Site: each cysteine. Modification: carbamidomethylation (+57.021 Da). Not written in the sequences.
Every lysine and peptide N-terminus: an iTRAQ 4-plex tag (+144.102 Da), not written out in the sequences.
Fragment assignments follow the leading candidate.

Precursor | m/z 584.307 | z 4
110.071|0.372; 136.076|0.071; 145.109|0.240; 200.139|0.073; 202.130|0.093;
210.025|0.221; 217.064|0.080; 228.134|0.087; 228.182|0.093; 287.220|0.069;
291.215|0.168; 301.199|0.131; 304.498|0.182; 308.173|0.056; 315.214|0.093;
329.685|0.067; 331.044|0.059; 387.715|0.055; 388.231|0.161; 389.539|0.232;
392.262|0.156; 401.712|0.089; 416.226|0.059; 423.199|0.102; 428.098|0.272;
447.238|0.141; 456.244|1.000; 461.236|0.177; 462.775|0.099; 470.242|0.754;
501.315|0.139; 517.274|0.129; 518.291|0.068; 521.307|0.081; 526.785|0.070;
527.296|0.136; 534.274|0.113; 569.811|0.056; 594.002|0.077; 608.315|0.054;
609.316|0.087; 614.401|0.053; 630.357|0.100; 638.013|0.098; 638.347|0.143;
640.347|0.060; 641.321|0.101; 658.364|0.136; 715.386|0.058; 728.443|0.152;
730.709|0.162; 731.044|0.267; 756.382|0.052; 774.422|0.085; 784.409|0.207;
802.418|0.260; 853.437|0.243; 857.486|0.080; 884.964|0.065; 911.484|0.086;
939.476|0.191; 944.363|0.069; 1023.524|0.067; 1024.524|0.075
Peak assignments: 291.22 (y1 +K); 392.26 (y2 +T); 521.31 (y3 +E); 462.78 (y5²⁺ +MK); 527.30 (y6²⁺ +E); 638.01 (y12³⁺); 308.17 (b1 +Y); 423.20 (b2 +D); 534.27 (b6²⁺); 641.32 (b8²⁺ +VD); 518.29 (y6-H2O²⁺); 461.24 (b5-NH3²⁺); 136.08 (immonium Y); 145.11 (intact tag); 638.35 (y12³⁺+i)
Proposed peptides:
1. YDGKWEVDEMKETK (very strong)
Share of listed intensity explained: 20%
Bond coverage: 8 of 13
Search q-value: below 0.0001
Protein match: Calnexin (Canx, P35564)
Position in protein: 101-114
Protein's organism: Mus musculus

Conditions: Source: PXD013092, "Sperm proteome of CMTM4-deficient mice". organism=Mus musculus. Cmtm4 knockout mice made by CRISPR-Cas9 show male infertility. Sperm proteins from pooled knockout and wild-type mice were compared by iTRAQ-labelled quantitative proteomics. The enzyme used for digestion was trypsin. The instrument was Q Exactive.